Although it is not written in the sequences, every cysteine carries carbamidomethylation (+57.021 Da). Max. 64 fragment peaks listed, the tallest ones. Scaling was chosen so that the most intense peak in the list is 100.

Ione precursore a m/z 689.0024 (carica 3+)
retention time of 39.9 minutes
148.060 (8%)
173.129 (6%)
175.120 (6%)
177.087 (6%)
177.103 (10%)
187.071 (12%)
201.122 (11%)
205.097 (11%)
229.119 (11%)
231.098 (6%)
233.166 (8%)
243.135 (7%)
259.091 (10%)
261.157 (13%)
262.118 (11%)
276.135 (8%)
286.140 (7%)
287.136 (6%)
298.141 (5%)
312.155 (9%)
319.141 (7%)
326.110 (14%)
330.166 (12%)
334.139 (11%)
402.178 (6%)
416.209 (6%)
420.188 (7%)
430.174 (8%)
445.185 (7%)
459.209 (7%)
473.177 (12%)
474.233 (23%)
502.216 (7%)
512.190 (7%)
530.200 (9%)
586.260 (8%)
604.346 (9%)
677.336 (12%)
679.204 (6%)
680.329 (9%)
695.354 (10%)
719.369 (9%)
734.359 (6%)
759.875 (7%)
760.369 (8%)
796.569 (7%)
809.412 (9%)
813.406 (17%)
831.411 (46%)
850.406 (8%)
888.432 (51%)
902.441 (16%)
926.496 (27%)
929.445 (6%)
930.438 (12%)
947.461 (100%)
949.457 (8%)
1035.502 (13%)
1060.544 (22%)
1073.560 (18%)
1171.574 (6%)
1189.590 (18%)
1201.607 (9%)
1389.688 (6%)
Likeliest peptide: GGFGEVESIELPMDNKTNK
How sure: 0.99
Share of listed intensity explained: 43%
Protein match: Heterogeneous nuclear ribonucleoprotein D0 (HNRNPD, Q14103)
Order taken from the database: G1-F3, S8-I9, N15-T17, N18-K19
Peak assignments:
261.157,y2
604.346,y5
719.369,y6
850.406,y7
947.461,y8
474.233,y8^2+
1060.544,y9
1189.590,y10
1389.688,y12
695.354,y12^2+
759.875,y13^2+
809.412,y14^2+
902.441,y16^2+
262.118,b3
319.141,b4
929.445,y8-18
930.438,y8-17
1171.574,y10-18
430.174,b5-18
286.140,internal GEV
312.155,internal ESI-18
330.166,internal ESI
334.139,internal FGE
459.209,internal ESIE

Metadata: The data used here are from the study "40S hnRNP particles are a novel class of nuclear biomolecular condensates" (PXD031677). Sample source (organism): Homo sapiens. The study purifies native 40S hnRNP particles from human cells and defines their protein composition by label-free quantitative mass spectrometry. It also analyses the hnRNP C-3xFLAG interactome by immunoprecipitation with and without RNase A treatment. Proteins were cut into peptides with trypsin.